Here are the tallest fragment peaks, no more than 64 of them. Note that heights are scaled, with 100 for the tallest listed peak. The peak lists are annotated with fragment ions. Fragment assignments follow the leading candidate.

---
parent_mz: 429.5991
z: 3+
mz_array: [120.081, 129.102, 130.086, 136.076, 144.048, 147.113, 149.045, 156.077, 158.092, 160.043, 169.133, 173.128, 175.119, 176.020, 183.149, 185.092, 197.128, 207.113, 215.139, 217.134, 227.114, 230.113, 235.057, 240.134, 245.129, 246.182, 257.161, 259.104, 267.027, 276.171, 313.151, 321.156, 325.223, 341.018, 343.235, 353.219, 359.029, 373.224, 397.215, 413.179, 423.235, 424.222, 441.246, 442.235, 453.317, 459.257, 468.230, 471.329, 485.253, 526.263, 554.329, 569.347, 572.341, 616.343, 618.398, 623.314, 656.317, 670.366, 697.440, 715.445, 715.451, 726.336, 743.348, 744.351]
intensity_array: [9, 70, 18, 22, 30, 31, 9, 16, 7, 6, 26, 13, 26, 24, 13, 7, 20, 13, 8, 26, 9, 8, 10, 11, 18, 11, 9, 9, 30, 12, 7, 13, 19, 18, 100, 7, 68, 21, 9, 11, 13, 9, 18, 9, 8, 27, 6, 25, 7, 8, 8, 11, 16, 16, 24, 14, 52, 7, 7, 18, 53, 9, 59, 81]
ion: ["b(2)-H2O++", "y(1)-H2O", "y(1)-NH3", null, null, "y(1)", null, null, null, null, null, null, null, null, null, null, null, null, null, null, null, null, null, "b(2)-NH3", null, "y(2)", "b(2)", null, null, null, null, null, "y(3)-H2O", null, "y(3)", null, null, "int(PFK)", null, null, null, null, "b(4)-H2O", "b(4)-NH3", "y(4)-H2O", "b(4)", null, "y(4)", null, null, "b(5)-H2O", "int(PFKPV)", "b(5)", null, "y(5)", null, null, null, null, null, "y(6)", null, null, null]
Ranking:
- KQTTLPFKPVK: 0.99
Modified residues: none; Chemical formula: C61H103N15O15; Mass error: -0.3 ppm; Share of listed intensity explained: 38%; Bonds covered: 8 of 10; From protein: DNA topoisomerase 2-alpha (Top2a, Q01320); Order not fixed by the main ion series: K1-Q2

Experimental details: Derived from Mus musculus. Sample conditions: strain: EGFP-SSC cell line; material: spermatogonial stem cell lysate; treatment: H3K9me2 peptide bait; time: 48 h differentiation co-culture; extract: biotin-streptavidin peptide pull-down, on-bead digest. The sample was digested using trypsin. Instrument | Orbitrap Fusion Lumos. The software merged each recognised isotope cluster into one peak at charge 1.